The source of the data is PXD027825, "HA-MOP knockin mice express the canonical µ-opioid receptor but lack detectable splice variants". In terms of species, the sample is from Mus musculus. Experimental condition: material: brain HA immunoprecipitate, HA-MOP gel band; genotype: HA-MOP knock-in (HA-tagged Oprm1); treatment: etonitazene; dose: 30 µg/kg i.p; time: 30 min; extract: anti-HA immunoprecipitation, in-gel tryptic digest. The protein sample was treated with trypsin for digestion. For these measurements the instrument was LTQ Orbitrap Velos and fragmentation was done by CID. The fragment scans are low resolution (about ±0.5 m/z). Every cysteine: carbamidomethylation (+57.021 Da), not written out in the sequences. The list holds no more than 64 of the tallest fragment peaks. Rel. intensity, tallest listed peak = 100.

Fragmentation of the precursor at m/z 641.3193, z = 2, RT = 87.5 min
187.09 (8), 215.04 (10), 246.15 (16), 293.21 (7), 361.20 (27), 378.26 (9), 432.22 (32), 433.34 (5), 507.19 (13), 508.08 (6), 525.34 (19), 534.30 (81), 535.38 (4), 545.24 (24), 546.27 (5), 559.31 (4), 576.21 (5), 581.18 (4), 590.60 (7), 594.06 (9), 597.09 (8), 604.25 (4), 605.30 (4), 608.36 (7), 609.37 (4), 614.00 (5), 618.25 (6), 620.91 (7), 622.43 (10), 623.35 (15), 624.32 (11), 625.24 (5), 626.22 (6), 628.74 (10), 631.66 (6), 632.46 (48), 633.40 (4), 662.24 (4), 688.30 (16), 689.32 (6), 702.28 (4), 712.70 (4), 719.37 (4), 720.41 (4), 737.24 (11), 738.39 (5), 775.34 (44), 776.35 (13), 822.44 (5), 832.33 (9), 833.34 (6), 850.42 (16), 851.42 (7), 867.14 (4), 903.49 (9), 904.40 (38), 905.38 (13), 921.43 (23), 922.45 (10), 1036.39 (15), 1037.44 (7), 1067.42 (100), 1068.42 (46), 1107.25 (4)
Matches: {"TLYESE[+14.0157]LADAR": "90%"}
Modified residues: methylation on E6 | Chemical formula: C55H88N14O21 | Theoretical neutral mass: 1280.6248 Da | Mass error: -0.6 ppm | Explained intensity: 81% | Backbone bonds with an ion: 8 of 10 | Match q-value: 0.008
Peaks accounted for:
187.09	a2
215.04	b2
246.15	y2
361.20	y3
378.26	b3
432.22	y4
433.34	y4 M+1
507.19	b4
508.08	b4 M+1
525.34	y9-H2O 2+
534.30	y9 2+
545.24	y5
546.27	y5 M+1
576.21	b5-H2O
632.46	p-H2O 2+
688.30	y6
689.32	y6 M+1
719.37	b6-H2O
737.24	b6
738.39	b6 M+1
775.34	y7
776.35	y7 M+1
822.44	a7
832.33	b7-H2O
833.34	b7-H2O M+1
850.42	b7
851.42	b7 M+1
903.49	b8-H2O
904.40	y8
905.38	y8 M+1
921.43	b8
922.45	b8 M+1
1036.39	b9
1037.44	b9 M+1
1067.42	y9
1068.42	y9 M+1